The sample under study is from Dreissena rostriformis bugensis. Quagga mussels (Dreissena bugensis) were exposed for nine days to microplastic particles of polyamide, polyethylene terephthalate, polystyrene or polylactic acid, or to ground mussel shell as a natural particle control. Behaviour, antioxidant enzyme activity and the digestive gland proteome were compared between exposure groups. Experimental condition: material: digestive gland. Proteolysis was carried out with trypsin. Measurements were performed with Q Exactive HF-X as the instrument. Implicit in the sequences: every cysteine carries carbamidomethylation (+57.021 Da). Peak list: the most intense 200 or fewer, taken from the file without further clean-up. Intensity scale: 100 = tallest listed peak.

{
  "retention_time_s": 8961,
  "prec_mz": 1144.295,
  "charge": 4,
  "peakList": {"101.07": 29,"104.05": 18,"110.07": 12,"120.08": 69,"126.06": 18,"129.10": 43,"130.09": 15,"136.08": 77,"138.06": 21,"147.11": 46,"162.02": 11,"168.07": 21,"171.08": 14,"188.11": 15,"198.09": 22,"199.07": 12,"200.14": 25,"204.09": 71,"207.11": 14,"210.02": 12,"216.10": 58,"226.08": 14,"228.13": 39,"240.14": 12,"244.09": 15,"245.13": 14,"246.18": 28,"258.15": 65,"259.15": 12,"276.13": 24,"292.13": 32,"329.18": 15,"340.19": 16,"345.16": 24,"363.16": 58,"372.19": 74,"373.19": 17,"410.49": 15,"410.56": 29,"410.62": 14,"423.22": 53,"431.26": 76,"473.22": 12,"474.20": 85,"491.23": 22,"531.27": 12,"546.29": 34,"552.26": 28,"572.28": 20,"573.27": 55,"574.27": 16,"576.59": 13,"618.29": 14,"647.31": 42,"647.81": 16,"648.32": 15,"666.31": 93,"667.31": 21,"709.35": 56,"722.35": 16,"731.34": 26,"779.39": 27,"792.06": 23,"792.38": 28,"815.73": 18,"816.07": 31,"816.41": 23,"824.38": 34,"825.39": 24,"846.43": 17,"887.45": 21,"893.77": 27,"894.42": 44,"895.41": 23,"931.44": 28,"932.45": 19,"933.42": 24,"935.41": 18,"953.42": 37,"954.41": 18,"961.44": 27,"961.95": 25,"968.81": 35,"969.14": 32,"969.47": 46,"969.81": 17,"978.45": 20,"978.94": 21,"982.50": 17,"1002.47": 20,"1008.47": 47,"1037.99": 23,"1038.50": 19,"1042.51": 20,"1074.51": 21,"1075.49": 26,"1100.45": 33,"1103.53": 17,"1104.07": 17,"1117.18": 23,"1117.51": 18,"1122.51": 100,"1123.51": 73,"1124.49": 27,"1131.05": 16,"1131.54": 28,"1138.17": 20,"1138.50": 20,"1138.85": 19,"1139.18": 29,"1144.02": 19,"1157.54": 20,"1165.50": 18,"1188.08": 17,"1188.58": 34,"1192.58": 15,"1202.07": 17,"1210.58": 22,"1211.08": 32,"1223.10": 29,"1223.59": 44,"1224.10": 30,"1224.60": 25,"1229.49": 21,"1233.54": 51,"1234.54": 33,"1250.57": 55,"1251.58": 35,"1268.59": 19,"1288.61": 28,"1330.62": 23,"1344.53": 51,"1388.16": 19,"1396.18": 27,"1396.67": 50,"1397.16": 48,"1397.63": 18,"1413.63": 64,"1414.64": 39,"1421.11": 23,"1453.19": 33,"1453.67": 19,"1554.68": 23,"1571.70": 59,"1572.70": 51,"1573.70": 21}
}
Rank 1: SGINPFDSQETKPYKNDPEILAMTNLVSAYQNNDINEFEK, 99%
Chemical formula: C200H305N51O70S
Backbone bonds with an ion: 23 of 39
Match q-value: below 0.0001
Protein: COP9 signalosome complex subunit 2 (DPMN_048227, A0A9D4I2N8)
Neutral mass: 4573.151 Da
Residues whose order the peaks leave open: S1-I3, P5-D7, S8-E10, T11-D17, P18-E19, T24-N25, S28-A29, F38-E39
Marked peaks: 1122.51 -> y_9 | 666.31 -> y_5 | 474.20 -> internal-NPFD | 136.08 -> Imm-Y | 372.19 -> b_4 | 1123.51 -> y_9 13C | 120.08 -> Imm-F | 258.15 -> b_3 | 1413.63 -> y_11 | 1571.70 -> y_13 | 1250.57 -> y_10 | 423.22 -> y_3 | 1572.70 -> y_13 13C | 1233.54 -> y_10-17 | 1008.47 -> y_8 | 147.11 -> y_1 | 969.47 -> b_26^3+ 13C2 | 1223.59 -> b_22^2+ 13C | 894.42 -> y_7 | 129.10 -> y_1-18 | 1414.64 -> y_11 13C | 228.13 -> internal-IN | 968.81 -> b_26^3+ | 1234.54 -> y_10-17 13C | 969.14 -> b_26^3+ 13C | 292.13 -> internal-YQ | 816.07 -> b_22^3+ 13C | 1224.10 -> b_22^2+ 13C2 | 101.07 -> Imm-Q | 1223.10 -> b_22^2+ | 552.26 -> y_4 | 792.38 -> b_21^3+ 13C | 1131.54 -> b_20^2+ 13C | 1288.61 -> b_23^2+ | 961.44 -> b_17^2+ | 1396.18 -> b_25^2+ | 779.39 -> y_6 | 731.34 -> b_7 | 1075.49 -> b_10 | 1224.60 -> b_22^2+ 13C3 | 200.14 -> internal-IN-28 | 1330.62 -> b_24-17^2+ | 1554.68 -> y_13-17 | 895.41 -> b_16-17^2+ | 816.41 -> b_22^3+ 13C2 | 792.06 -> b_21^3+ | 1573.70 -> y_13 13C2 | 667.31 -> y_5 13C | 1074.51 -> b_19^2+ | 1157.54 -> y_20^2+ | 815.73 -> b_22^3+ | 104.05 -> Imm-M | 969.81 -> b_26^3+ 13C3 | 373.19 -> b_4 13C | 1131.05 -> b_20^2+ | 340.19 -> internal-PEI | 244.09 -> internal-NE | 130.09 -> y_1-17 | 329.18 -> internal-TNL | 226.08 -> internal-NE-18 | 618.29 -> internal-PYKND | 245.13 -> internal-PF | 240.14 -> b_3-18 | 259.15 -> b_3 13C
Further peaks fit a co-eluting peptide: QSFQVIENLHDLFGDDDLDEM[+15.9949]EDYDGQVK, charge 3, m/z 1144.17; its peaks: 216.10 -> b_2 | 246.18 -> y_2 | 363.16 -> b_3 | 431.26 -> y_4 | 491.23 -> b_4 | 546.29 -> y_5 | 709.35 -> y_6 | 824.38 -> y_7 | 953.42 -> y_8 | 1344.53 -> y_11